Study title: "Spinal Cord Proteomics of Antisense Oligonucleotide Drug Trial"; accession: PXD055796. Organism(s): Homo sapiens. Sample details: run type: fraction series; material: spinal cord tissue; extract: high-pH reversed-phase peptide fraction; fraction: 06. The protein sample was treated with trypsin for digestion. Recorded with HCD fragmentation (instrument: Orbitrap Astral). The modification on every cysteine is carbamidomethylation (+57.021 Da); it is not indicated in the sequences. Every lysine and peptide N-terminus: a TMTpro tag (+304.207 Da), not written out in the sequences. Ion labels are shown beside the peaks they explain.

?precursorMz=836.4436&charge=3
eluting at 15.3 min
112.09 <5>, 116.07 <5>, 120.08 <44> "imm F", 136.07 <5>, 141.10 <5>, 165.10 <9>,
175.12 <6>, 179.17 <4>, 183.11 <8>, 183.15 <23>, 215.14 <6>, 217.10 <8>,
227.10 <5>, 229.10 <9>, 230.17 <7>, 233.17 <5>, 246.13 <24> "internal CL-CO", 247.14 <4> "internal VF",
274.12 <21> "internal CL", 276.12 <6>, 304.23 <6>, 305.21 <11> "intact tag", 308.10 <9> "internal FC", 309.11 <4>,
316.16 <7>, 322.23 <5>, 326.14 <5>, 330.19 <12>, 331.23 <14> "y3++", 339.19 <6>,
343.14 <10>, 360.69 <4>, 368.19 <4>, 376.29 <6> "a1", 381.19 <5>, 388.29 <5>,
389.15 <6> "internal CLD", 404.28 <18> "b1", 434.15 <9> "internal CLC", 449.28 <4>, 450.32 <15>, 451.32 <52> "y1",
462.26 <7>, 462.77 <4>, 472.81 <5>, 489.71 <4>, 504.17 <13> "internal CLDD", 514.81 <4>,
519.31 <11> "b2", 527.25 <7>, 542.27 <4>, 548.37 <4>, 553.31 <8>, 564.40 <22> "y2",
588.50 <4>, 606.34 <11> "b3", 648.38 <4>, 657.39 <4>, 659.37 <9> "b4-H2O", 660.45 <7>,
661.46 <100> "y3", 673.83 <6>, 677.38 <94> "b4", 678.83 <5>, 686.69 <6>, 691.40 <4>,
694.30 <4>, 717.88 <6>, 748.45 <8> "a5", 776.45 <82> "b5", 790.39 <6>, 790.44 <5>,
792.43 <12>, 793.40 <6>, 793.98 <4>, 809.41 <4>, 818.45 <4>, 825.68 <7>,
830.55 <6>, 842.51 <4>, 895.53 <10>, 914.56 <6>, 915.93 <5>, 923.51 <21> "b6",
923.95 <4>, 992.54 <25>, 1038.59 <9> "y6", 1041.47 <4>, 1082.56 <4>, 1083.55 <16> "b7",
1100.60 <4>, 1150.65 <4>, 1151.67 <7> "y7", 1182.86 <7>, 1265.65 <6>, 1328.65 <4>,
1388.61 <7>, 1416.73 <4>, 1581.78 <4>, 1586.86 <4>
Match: VDSAVFCLCLDDFPIK - 99%
Mods: only the fixed ones; Molecular formula: C101[13C]14H181N21[15N]4O32S2; Cleavages seen: 12 of 15; Protein match: Carnitine O-palmitoyltransferase 2, mitochondrial (CPT2, P23786); Protein's organism: Homo sapiens; Order taken from the database: L8-C9, D11-F13